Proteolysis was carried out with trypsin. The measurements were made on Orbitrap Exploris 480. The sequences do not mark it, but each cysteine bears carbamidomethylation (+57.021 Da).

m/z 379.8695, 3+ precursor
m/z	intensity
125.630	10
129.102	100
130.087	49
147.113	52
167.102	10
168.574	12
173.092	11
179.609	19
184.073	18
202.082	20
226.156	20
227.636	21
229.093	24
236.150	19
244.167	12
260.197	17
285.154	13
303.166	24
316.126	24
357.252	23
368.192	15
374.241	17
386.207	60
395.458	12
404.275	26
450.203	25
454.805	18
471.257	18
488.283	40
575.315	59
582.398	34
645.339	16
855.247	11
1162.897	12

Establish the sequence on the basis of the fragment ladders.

The precursor m/z of 379.8695 at charge 3+ translates to a neutral mass of 1136.587 Da.

From a start of water plus a proton (19.018), the y ions read from the C-terminal end:
y1 147.113: +128.095 = K
y2 260.197: +113.084 = L/I
y3 374.241: +114.044 = N
y4 488.283: +114.042 = N
y5 575.315: +87.032 = S
Taking the last y ion from MH+ leaves 562.28 = a gap (residues unknown)

b ladder from the N-terminus, baseline proton = 1.007:
b(n) 303.166: +302.159 = a gap (residues unknown)
b(n) 450.203: +147.037 = M(+15.99)

b 450.203 plus y 575.315 differs from the neutral mass plus two protons by 113.08 = L/I

Putting the steps together: {302.159}M[Oxidation]LSNNLK. This is not a full sequence. Leu and Ile weigh the same, so both are written L.

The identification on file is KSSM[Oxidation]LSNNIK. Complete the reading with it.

- KSS: calculated 302.159, observed 302.159
The peptide's calculated mass is 1136.586 Da.

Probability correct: 99%
Peak identities: 129.102 -> y1-H2O, 386.207 -> b4-CH4SO, 575.315 -> y5, 147.113 -> y1, 130.087 -> y1-NH3, 488.283 -> y4, 450.203 -> b4, 316.126 -> internal-SNN, 303.166 -> b3, 471.257 -> y4-NH3, 260.197 -> y2, 374.241 -> y3, 285.154 -> b3-H2O